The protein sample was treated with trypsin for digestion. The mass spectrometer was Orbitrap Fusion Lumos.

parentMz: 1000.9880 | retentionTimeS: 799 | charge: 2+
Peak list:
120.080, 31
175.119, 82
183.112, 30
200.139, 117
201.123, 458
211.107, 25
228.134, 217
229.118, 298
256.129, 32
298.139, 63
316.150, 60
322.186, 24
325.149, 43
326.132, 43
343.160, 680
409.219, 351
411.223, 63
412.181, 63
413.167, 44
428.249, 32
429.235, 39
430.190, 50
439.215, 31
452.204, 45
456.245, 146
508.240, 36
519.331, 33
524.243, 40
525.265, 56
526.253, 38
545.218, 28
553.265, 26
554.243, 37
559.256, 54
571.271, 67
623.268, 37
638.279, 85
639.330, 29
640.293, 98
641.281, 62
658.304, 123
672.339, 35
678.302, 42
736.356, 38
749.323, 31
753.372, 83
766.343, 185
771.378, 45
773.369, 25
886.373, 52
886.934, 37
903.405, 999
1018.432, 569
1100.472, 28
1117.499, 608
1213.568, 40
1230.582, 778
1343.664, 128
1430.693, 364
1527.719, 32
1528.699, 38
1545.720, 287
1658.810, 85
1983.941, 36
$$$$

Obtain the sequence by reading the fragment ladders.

At charge 2+, a precursor m/z of 1000.9880 gives a neutral mass of 1999.961 Da.

y fragments, read from the C-terminus, starting with one water and one proton (19.018):
y1 175.119: +156.101 = R
y2 322.186: +147.067 = F
y3 409.219: +87.033 = S
y4 524.243: +115.024 = D
y6 766.343: +242.100 = possibly N + Q
y7 903.405: +137.062 = H
y8 1018.432: +115.027 = D
y9 1117.499: +99.067 = V
y10 1230.582: +113.083 = L/I
y11 1343.664: +113.082 = L/I
y12 1430.693: +87.029 = S
y13 1545.720: +115.027 = D
y14 1658.810: +113.090 = L/I
Taking the last y ion from MH+ leaves 342.16 = an open gap

b series (read from the N-terminus; start 1.007, a proton):
b2 229.118: +228.111 = possibly D + L/I, or E + V, or M + P
b3 343.160: +114.042 = N
b4 456.245: +113.085 = L/I
b5 571.271: +115.026 = D
b6 658.304: +87.033 = S
b7 771.378: +113.074 = L/I

That gives [228.111 Da]NLDSLLVDH[242.100 Da]DSFR; these steps do not settle the rest. Any L could be I.

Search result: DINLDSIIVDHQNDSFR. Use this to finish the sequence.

228.111 Da is DI, whose residues add up to 228.111.
242.100 Da is QN, whose residues add up to 242.102.
Whole peptide: calculated 1999.960 Da, measured 1999.961.

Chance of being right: 99%
Fragment matches: 175.119 [y1], 322.186 [y2], 409.219 [y3], 524.243 [y4], 766.343 [y6], 903.405 [y7], 1018.432 [y8], 1117.499 [y9], 559.256 [y9^2], 1230.582 [y10], 1343.664 [y11], 672.339 [y11^2], 1430.693 [y12], 1545.720 [y13], 773.369 [y13^2], 1658.810 [y14], 886.934 [y15^2], 229.118 [b2], 343.160 [b3], 456.245 [b4], 571.271 [b5], 658.304 [b6], 771.378 [b7], 749.323 [y6-17], 886.373 [y7-17], 1100.472 [y9-17], 1213.568 [y10-17], 1527.719 [y13-18], 1528.699 [y13-17], 211.107 [b2-18], 325.149 [b3-18], 326.132 [b3-17], 439.215 [b4-17], 553.265 [b5-18], 554.243 [b5-17], 640.293 [b6-18], 641.281 [b6-17], 753.372 [b7-18], 201.123 [a2], 428.249 [a4], 200.139 [int. IN-28], 228.134 [int. IN], 298.139 [int. LDS-18], 316.150 [int. LDS], 429.235 [int. LDSI], 430.190 [int. NLDS], 120.080 [immonium F]